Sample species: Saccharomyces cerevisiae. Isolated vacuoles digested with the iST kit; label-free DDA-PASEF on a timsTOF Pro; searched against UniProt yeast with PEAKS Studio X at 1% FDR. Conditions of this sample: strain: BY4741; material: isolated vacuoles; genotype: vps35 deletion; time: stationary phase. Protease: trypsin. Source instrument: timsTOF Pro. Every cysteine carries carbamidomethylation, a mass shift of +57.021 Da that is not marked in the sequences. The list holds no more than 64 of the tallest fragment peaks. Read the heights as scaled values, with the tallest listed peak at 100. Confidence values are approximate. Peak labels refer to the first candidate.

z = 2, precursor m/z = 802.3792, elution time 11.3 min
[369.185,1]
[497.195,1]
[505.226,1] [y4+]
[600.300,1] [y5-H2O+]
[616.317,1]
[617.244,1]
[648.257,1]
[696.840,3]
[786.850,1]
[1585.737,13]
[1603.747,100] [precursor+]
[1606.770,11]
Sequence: EMEKEEPLLNEDK
Match probability: 0.60
Runners-up: n/a
Observed mass: 1602.744 Da